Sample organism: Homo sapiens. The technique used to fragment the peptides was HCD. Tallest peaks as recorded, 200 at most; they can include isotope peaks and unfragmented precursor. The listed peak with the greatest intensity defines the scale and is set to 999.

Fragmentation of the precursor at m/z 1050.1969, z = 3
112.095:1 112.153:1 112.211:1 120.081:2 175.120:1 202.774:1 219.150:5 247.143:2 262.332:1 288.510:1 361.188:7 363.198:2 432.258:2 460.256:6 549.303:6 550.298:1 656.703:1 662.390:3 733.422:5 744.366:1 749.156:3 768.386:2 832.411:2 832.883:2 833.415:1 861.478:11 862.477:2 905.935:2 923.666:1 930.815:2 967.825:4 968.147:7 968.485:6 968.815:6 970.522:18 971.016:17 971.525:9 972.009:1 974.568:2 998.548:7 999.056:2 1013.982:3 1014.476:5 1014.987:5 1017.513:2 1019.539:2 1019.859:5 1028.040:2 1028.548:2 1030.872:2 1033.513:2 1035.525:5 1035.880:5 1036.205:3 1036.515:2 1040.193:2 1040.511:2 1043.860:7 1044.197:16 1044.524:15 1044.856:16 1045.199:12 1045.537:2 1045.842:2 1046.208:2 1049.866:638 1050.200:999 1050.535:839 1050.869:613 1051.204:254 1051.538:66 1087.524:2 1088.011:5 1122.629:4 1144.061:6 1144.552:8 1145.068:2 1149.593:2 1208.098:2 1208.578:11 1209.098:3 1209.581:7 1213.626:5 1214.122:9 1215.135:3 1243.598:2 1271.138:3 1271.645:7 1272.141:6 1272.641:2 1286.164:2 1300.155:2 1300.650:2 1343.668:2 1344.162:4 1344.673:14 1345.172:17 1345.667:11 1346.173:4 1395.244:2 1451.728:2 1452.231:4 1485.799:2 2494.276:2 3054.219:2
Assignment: VFNVFDENKDGRIEFSEFIQALSVTSR picked at isotope +1 (prob. 90%)
Modified residues: none
Elemental formula: C141H215N37O45
Backbone bonds with an ion: 18 of 26
Protein's organism: Homo sapiens
Stretches of unproven order: V1-F2, E7-K9, G11-E14, S16-E17, T25-S26
Peak labels: 120.081 (imm(F)), 175.120 (y1), 219.150 (a2), 247.143 (b2), 361.188 (b3), 363.198 (y3), 460.256 (b4), 549.303 (y5), 662.390 (y6), 733.422 (y7), 832.411 (b14^2+), 861.478 (y8), 862.477 (y8 isotope), 905.935 (b15^2+), 967.825 (y25^3+), 970.522 (y17^2+), 971.016 (y17^2+ isotope), 971.525 (y17^2+ 2nd isotope), 974.568 (y9), 1013.982 (b17^2+), 1014.476 (b17^2+ isotope), 1028.040 (y18^2+), 1028.548 (y18^2+ isotope), 1043.860 (prec-18^3+), 1044.197 (prec-17^3+), 1044.524 (prec-17^3+ isotope), 1044.856 (prec-17^3+ 2nd isotope), 1045.199 (prec-17^3+ 3rd isotope), 1049.866 (prec^3+), 1050.200 (prec^3+ isotope), 1050.535 (prec^3+ 2nd isotope), 1050.869 (prec^3+ 3rd isotope), 1087.524 (b18^2+), 1144.061 (b19^2+), 1208.098 (b20^2+), 1208.578 (b10), 1209.581 (b10 isotope), 1213.626 (y21^2+), 1214.122 (y21^2+ isotope), 1243.598 (b21^2+), 1271.138 (y22^2+), 1271.645 (y22^2+ isotope), 1272.141 (y22^2+ 2nd isotope), 1272.641 (y22^2+ 3rd isotope), 1300.155 (b22^2+), 1300.650 (b22^2+ isotope), 1343.668 (b23^2+), 1344.162 (b23^2+ isotope), 1344.673 (y23^2+), 1345.172 (y23^2+ isotope), 1345.667 (y23^2+ 2nd isotope), 1346.173 (y23^2+ 3rd isotope)